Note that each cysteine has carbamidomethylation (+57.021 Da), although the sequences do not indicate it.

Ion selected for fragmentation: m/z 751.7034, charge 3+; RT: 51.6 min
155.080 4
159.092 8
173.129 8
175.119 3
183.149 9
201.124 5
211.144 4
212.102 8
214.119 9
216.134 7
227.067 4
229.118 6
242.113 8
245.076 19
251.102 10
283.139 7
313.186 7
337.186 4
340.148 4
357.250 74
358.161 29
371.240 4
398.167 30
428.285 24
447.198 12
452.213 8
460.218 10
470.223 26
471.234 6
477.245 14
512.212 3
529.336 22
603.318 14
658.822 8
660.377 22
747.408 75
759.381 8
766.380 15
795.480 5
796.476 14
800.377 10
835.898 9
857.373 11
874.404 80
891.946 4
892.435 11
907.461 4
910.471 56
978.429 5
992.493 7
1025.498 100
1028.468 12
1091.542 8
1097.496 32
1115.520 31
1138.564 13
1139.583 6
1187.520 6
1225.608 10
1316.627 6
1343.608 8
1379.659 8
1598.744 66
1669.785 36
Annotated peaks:
* 357.25 = y(3) +PLK
* 428.29 = y(4) +A
* 529.34 = y(5) +T
* 660.38 = y(6) +M
* 747.41 = y(7) +S
* 910.47 = y(8) +Y
* 1025.50 = y(9) +D
* 1138.56 = y(10) +I
* 1225.61 = y(11) +S
* 216.13 = b(2) +SK
* 477.25 = b(4) +FN
* 759.38 = b(7) +PNA
* 874.40 = b(8) +D
* 1028.47 = b(10) +PG
* 1115.52 = b(11) +S
* 1343.61 = b(13) +ID
* 460.22 = b(4)-NH3
* 857.37 = b(8)-NH3
* 1097.50 = b(11)-H2O
* 155.08 = internal PG
* 173.13 = internal SI-CO
* 183.15 = internal PL-CO
* 201.12 = internal SI
* 211.14 = internal PL
* 212.10 = internal NP
* 229.12 = internal ID
* 242.11 = internal PGS
* 251.10 = internal YS
* 283.14 = internal PNA
* 398.17 = internal PNAD
* 470.22 = internal PGSID
Putative peptide: SKFNPNADPGSIDYSMTAPLK, probability 99%
Theoretical neutral mass: 2252.0783 Da; Precursor mass error: +4.5 ppm; Explained intensity: 67%; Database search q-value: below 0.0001; Taxon: Sordaria macrospora; Observed mass: 2252.088 Da; Order not shown by the fragments: S1-K2, F3-N4, P5-A7, P9-G10, P19-K21

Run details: The sample was prepared from Sordaria macrospora. Recorded for this sample: strain: R19027 (wild type); genotype: wild type; genome: PRJNA391581; material: mycelium; time: 7 days; medium: BMM liquid medium; method: trypsin digestion, pH 8. Peptides were produced with trypsin as the protease.